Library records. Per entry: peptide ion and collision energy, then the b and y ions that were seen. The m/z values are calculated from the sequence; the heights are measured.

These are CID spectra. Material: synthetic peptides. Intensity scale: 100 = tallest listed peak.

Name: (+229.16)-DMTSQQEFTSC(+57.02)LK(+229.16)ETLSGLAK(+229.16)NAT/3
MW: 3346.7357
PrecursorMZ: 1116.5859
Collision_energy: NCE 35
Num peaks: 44
345.197 14 b1
476.238 12 b2
577.285 18 b3
662.403 22 y4
664.317 14 b4
733.441 26 y5
792.376 22 b5
846.009 16 y12^2+
846.525 20 y6
902.551 22 y13^2+
903.546 44 y7
920.435 28 b6
982.566 18 y14^2+
990.578 64 y8
1008.003 80 b13^2+
1026.082 24 y15^2+
1049.477 52 b7
1072.524 100 b14^2+
1103.662 18 y9
1123.048 30 b15^2+
1150.140 44 y17^2+
1179.590 50 b16^2+
1196.546 26 b8
1204.710 46 y10
1214.661 46 y18^2+
1223.106 40 b17^2+
1251.616 26 b18^2+
1278.691 28 y19^2+
1297.593 16 b9
1308.158 22 b19^2+
1333.752 44 y11
1342.720 12 y20^2+
1343.677 34 b20^2+
1384.625 4 b10
1386.236 20 y21^2+
1436.760 28 y22^2+
1502.280 40 y23^2+
1522.306 4 b21^2+
1544.656 6 b11
1579.328 10 b22^2+
1657.740 6 b12
1691.010 8 y12
1804.094 2 y13
1964.125 2 y14

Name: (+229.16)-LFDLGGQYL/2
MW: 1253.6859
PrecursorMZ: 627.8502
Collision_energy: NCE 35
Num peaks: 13
295.165 30 y2
343.254 3 b1
480.245 21 y4
490.323 3 b2
537.267 9 y5
605.350 18 b3
650.351 3 y6
718.434 15 b4
765.378 3 y7
775.455 9 b5
832.477 6 b6
960.535 100 b7
1123.599 6 b8

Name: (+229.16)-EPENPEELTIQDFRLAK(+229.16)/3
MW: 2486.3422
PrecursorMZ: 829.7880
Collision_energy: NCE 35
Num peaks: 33
358.753 1 y4^2+
359.213 21 b1
376.276 6 y1
432.287 33 y5^2+
447.313 5 y2
489.800 2 y6^2+
553.830 2 y7^2+
560.397 8 y3
585.308 10 b3
610.372 2 y8^2+
660.896 3 y9^2+
699.351 17 b4
716.498 1 y4
717.438 12 y10^2+
781.959 5 y11^2+
796.404 1 b5
846.480 3 y12^2+
863.566 6 y5
895.006 21 y13^2+
925.446 4 b6
952.028 14 y14^2+
978.593 2 y6
1016.549 3 y15^2+
1054.489 6 b7
1056.544 9 b16^2+
1065.076 100 y16^2+
1106.652 3 y7
1167.573 32 b8
1219.736 2 y8
1268.621 2 b9
1320.784 2 y9
1433.868 1 y10
1624.790 11 b12

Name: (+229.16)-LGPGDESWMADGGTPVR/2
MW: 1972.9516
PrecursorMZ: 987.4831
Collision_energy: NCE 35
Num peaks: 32
343.254 11 b1
371.240 3 y3
400.276 7 b2
472.288 1 y4
529.309 1 y5
545.261 1 y10^2+
554.350 3 b4
586.331 100 y6
669.377 56 b5
701.358 7 y7
710.812 2 y13^2+
739.322 2 y14^2+
772.395 8 y8
798.419 13 b6
816.360 5 y16^2+
885.452 8 b7
903.435 7 y9
1071.531 7 b8
1089.515 7 y10
1176.547 17 y11
1202.571 9 b9
1273.608 6 b10
1305.589 50 y12
1388.635 87 b11
1420.616 3 y13
1445.657 2 b12
1477.638 3 y14
1502.678 2 b13
1574.690 12 y15
1603.726 5 b14
1631.712 24 y16
1799.847 5 b16

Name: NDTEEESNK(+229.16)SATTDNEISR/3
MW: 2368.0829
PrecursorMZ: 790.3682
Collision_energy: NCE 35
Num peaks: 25
230.077 8 b2
262.151 4 y2
331.125 4 b3
375.235 4 y3
460.167 4 b4
468.225 2 y8^2+
589.210 8 b5
618.321 12 y5
638.796 73 b9^2+
682.312 20 b10^2+
718.253 65 b6
725.889 20 y11^2+
733.348 45 y6
768.355 33 b12^2+
805.285 2 b7
826.426 41 y13^2+
834.395 29 y7
890.947 37 y14^2+
935.443 100 y8
955.469 55 y15^2+
997.935 8 b16^2+
1006.480 33 y9
1019.990 31 y16^2+
1070.514 37 y17^2+
1093.512 55 y10

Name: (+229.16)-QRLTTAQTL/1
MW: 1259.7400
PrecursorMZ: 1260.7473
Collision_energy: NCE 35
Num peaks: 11
358.229 6 b1
514.330 39 b2
627.414 11 b3
634.341 2 y6
728.462 11 b4
747.425 5 y7
829.509 17 b5
900.546 56 b6
903.526 34 y8
1028.605 59 b7
1129.653 100 b8

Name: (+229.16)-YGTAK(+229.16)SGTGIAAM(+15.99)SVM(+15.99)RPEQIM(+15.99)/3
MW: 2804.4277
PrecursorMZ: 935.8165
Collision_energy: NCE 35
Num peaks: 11
641.364 40 b9^2+
697.906 100 b10^2+
733.424 100 b11^2+
768.943 80 b12^2+
842.461 80 b13^2+
885.977 60 b14^2+
1009.029 20 b16^2+
1087.079 40 b17^2+
1200.127 20 b19^2+
1264.156 20 b20^2+
1320.698 20 b21^2+

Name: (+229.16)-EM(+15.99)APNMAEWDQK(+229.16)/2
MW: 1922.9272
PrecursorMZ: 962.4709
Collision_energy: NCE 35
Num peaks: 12
359.213 12 b1
504.334 100 y2
506.248 12 b2
577.285 25 b3
619.361 12 y3
805.441 38 y4
934.483 25 y5
1005.520 12 y6
1119.501 25 b8
1136.561 12 y7
1347.656 62 y9
1420.607 75 b10

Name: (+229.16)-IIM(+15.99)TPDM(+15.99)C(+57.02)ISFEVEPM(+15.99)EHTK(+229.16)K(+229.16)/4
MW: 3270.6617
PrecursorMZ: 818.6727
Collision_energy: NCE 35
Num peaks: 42
343.254 4 b1
376.276 6 y1
417.794 2 y3^2+
448.928 12 y7^3+
456.338 7 b2
486.324 5 y4^2+
491.943 4 y8^3+
524.966 3 y9^3+
550.845 2 y5^2+
567.980 1 y10^3+
603.374 9 b3
617.003 7 y11^3+
624.363 9 y6^2+
646.013 17 y12^3+
672.889 30 y7^2+
683.708 7 y13^3+
704.421 24 b4
737.051 3 y14^3+
737.410 39 y8^2+
786.945 80 y9^2+
801.474 2 b5
834.581 3 y3
851.466 28 y10^2+
856.756 30 y17^3+
890.439 1 y18^3+
916.501 8 b6
925.000 33 y11^2+
939.451 3 y19^3+
966.138 2 b20^3+
968.516 100 y12^2+
971.640 4 y4
977.146 3 y20^3+
1025.058 15 y13^2+
1063.536 9 b7
1105.073 8 y14^2+
1219.551 1 b18^2+
1223.567 4 b8
1236.105 1 y16^2+
1247.718 1 y6
1335.155 1 y18^2+
1336.651 8 b9
1423.683 3 b10

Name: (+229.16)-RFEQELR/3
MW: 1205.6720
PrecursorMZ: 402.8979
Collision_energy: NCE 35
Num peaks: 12
175.119 8 y1
193.639 3 b1^2+
288.203 45 y2
331.695 11 b3^2+
386.271 1 b1
395.724 8 b4^2+
417.246 5 y3
460.245 100 b5^2+
516.787 20 b6^2+
545.304 9 y4
662.382 1 b3
674.347 1 y5

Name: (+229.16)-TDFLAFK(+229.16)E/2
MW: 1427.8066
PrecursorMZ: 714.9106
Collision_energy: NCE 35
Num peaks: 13
331.218 11 b1
446.245 100 b2
505.318 23 y2
549.805 1 y7^2+
593.313 29 b3
641.384 95 b7^2+
652.387 36 y3
723.424 33 y4
777.434 30 b5
836.508 26 y5
924.503 13 b6
983.576 84 y6
1098.603 18 y7

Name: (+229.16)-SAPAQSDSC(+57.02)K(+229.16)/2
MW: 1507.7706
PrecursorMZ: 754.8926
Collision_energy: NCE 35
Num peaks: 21
317.202 21 b1
376.276 11 y1
388.239 34 b2
485.292 4 b3
512.750 2 y7^2+
536.306 8 y2
556.329 8 b4
561.277 4 y8^2+
596.795 7 y9^2+
623.338 100 y3
684.388 22 b5
738.365 21 y4
771.420 4 b6
825.397 21 y5
886.447 82 b7
953.456 8 y6
973.479 3 b8
1024.493 5 y7
1121.546 71 y8
1133.509 4 b9
1192.583 13 y9